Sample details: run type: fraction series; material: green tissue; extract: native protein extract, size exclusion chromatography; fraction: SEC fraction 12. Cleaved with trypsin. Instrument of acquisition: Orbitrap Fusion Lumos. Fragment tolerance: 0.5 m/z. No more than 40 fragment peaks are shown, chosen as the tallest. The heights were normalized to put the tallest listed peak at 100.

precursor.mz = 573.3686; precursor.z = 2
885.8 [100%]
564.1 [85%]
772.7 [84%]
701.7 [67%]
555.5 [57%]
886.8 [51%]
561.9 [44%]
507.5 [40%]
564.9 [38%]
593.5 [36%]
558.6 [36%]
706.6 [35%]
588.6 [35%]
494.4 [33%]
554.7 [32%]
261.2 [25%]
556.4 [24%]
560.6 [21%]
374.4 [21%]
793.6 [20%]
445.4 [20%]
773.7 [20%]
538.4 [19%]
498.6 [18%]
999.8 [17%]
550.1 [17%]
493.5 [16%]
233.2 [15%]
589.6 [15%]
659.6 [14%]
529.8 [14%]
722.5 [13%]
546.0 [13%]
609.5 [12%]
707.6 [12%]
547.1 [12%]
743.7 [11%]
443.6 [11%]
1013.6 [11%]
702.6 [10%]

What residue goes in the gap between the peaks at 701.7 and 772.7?
The gap is 71.0, which matches alanine (A), residue mass 71.0.

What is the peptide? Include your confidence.
LFLAITNILK
Chance of being right: 99%

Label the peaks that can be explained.
588.6: y5+ | 701.7: y6+ | 772.7: y7+ | 885.8: y8+ | 443.6: y8++ | 374.4: b3+ | 445.4: b4+ | 558.6: b5+ | 659.6: b6+ | 999.8: b9+ | 233.2: a2+ | 564.1: precursor-H2O++ | 589.6: y5+ M+1 | 702.6: y6+ M+1 | 773.7: y7+ M+1

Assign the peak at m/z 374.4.
mz=374.4; ion=b3+; description=the first 3 residues (LFL), charge 1+